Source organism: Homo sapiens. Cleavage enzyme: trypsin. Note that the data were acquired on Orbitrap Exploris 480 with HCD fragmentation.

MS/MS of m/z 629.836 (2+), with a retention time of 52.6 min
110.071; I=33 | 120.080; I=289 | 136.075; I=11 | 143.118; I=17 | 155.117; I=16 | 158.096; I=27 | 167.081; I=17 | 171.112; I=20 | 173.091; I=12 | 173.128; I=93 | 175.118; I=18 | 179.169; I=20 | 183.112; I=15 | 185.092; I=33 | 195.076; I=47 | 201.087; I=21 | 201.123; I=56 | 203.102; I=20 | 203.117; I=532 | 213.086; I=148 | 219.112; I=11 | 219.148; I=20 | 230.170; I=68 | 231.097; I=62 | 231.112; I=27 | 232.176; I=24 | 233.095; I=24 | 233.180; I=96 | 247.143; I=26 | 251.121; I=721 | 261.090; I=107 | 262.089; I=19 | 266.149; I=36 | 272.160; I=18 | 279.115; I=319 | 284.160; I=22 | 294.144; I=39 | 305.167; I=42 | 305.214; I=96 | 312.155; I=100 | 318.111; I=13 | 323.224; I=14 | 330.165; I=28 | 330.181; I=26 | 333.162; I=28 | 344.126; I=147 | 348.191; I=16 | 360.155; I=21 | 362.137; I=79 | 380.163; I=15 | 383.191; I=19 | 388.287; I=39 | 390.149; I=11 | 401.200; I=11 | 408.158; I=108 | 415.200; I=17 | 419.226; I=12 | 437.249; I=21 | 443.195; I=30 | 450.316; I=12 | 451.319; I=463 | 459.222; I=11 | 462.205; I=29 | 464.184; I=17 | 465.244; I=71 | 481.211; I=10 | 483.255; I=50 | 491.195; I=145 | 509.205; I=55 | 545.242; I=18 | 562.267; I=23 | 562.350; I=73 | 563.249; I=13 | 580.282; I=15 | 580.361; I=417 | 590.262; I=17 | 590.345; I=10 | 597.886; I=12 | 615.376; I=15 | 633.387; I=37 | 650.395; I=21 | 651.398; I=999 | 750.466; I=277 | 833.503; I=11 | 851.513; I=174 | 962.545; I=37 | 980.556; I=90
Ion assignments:
  651.40 y3
  251.12 a2
  451.32 y1
  580.36 y2
  279.12 b2
  120.08 F immonium
  750.47 y4
  851.51 y5
  213.09 int(ET-H2O)
  344.13 int(MET-H2O)
  491.20 b4-H2O
  408.16 b3
  261.09 int(ME)
  312.16 int(ETV-H2O)
  305.21 intact tag
  173.13 int(TV-CO)
  980.56 y6
  362.14 int(MET)
  562.35 y2-H2O
  231.10 int(ET)
  201.12 int(TV)
  509.21 b4
  962.55 y6-H2O
  633.39 y3-H2O
  330.17 int(ETV)
  233.10 int(ME-CO)
  201.09 int(AE)
  203.10 int(ET-CO)
  171.11 int(VA)
  272.16 int(TVA)
  143.12 int(VA-CO)
  590.26 b5-H2O
  183.11 int(TV-H2O)
  380.16 a3
  173.09 int(AE-CO)
  833.50 y5-H2O
  401.20 int(ETVA)
  390.15 b3-H2O
  481.21 a4
Top hit: FMETVAEK[TMTpro]
Confidence in the match: high
Monoisotopic mass: 1257.6600 Da
Explained intensity: 75%
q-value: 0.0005
Order not fixed by the main ion series: F1-M2